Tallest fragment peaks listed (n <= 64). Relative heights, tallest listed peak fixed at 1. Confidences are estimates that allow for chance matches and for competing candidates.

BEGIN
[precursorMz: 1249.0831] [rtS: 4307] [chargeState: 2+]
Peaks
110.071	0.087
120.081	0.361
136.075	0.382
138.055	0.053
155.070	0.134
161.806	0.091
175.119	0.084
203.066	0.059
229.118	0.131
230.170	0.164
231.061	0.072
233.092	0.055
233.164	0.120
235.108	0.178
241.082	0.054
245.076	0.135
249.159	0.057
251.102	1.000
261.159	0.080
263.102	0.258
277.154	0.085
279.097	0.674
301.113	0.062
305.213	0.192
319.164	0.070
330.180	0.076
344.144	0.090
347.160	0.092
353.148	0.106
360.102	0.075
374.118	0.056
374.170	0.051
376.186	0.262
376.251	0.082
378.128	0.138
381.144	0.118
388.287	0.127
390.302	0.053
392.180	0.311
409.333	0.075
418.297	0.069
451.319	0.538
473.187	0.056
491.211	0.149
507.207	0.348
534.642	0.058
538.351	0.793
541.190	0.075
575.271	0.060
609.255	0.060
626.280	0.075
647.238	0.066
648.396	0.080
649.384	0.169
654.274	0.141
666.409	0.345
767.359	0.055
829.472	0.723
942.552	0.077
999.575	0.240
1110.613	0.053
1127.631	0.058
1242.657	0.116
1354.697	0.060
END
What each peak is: 451.319 (y1), 538.351 (y2), 666.409 (y3), 829.472 (y4), 942.552 (y5), 999.575 (y6), 1127.631 (y7), 1242.657 (y8), 279.097 (b2), 392.180 (b3), 507.207 (b4), 654.274 (b5), 767.359 (b6), 648.396 (y3-H2O), 649.384 (y3-NH3), 1110.613 (y7-NH3), 374.170 (b3-H2O), 251.102 (a2), 626.280 (a5), 203.066 (internal-DD-CO), 229.118 (internal-LD), 231.061 (internal-DD), 233.164 (internal-FL-CO), 235.108 (internal-DF-CO), 245.076 (internal-DE), 249.159 (internal-YL-CO), 261.159 (internal-FL), 263.102 (internal-DF), 277.154 (internal-YL), 301.113 (internal-DQG), 344.144 (internal-LDD), 360.102 (internal-DDE), 374.118 (internal-DEE), 376.186 (internal-LDF), 473.187 (internal-LDDE), 491.211 (internal-DFLD), 120.081 (immonium F), 136.075 (immonium Y), 305.213 (intact tag)
Shortlist: {"DYLDFLDDEEDQGIYQSK[TMTpro]": "firm, 99%"}
Share of listed intensity explained: 81%
Neutral mass: 2496.152 Da
Residues whose order the peaks leave open: D1-Y2, D7-E10

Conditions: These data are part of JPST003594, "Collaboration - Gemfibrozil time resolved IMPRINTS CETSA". The sample was obtained from Homo sapiens. Sample conditions: strain: PC3; fraction: 18. Proteolysis: trypsin. Acquisition: HCD on Q Exactive.